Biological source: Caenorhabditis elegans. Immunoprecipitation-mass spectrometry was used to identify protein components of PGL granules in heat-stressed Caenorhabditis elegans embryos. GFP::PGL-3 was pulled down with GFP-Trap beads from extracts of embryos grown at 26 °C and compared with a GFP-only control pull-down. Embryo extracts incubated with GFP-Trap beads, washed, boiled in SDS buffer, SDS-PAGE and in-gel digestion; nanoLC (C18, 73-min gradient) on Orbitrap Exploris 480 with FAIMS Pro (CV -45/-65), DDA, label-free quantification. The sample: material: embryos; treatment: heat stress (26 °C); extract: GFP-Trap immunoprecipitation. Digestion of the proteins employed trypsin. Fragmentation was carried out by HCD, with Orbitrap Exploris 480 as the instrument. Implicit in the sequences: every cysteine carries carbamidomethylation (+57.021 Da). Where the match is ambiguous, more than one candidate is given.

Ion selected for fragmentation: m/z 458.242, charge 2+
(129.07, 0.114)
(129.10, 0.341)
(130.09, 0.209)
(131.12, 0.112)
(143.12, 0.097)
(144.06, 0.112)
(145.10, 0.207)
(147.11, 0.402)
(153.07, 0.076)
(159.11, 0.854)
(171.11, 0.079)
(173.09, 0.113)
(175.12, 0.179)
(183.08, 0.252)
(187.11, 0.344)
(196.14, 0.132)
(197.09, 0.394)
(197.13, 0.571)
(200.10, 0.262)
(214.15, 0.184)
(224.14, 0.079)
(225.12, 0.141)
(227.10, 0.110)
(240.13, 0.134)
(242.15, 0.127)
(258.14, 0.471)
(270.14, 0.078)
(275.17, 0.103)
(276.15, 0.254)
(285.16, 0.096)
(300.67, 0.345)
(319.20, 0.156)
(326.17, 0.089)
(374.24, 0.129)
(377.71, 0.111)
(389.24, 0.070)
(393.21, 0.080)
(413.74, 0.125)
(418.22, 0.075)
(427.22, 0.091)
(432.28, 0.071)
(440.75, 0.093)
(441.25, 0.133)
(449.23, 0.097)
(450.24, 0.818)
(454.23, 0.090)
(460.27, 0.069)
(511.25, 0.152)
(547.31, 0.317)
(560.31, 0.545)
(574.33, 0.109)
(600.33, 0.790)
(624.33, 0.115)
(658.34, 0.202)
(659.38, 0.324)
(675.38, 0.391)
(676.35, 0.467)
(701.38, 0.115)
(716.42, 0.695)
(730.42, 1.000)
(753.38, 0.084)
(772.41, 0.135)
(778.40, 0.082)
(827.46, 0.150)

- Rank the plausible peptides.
  [Acetyl]-TATPEVQK (99%)

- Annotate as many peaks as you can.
  600.33 (y5), 258.14 (y2-NH3), 147.11 (y1), 197.09 (b2-H2O), 300.67 (y5++), 187.11 (a2), 129.10 (y1-H2O), 130.09 (y1-NH3), 772.41 (y7), 374.24 (y3), 701.38 (y6), 144.06 (b1), 377.71 (y7-H2O++), 275.17 (y2), 449.23 (parent-H2O++), 454.23 (int(PEVQ)), 326.17 (int(PEV)), 270.14 (int(ATP))

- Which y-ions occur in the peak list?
  y1, y2, y3, y5, y6 and y7.

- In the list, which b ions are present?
  b1.